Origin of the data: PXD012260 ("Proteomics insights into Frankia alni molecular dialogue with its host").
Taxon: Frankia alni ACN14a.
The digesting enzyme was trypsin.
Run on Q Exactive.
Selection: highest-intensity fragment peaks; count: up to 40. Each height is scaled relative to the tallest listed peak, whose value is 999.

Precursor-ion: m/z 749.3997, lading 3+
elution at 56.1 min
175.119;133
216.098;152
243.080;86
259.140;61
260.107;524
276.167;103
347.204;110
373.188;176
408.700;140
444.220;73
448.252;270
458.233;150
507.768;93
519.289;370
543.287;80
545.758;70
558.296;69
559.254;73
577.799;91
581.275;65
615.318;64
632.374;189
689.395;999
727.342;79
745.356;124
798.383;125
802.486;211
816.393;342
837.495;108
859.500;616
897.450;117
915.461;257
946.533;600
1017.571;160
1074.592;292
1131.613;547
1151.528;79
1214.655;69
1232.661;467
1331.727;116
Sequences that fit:
  MQIADSVAVVTGGASGLGLATATR (confidence 99%)
Modifications: none
Theoretical neutral mass: 2245.1736 Da
Mass error: +1.6 ppm
Explained intensity: 87%
Cleavages seen: 20 of 23
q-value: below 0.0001
Neutral mass: 2245.177 Da
What each peak is: [(689.395, "y7"), (859.500, "y9"), (946.533, "y10"), (1131.613, "y13"), (260.107, "b2"), (1232.661, "y14"), (519.289, "y5"), (816.393, "b8"), (1074.592, "y12"), (448.252, "y4"), (915.461, "b9"), (802.486, "y8"), (632.374, "y6"), (373.188, "b3"), (1017.571, "y11"), (216.098, "TGG internal"), (175.119, "y1"), (798.383, "b8-H2O"), (745.356, "b7"), (897.450, "b9-H2O"), (1331.727, "y15"), (347.204, "y3"), (276.167, "y2"), (243.080, "b2-NH3"), (727.342, "b7-H2O"), (559.254, "b5"), (1214.655, "y14-H2O"), (259.140, "y2-NH3")]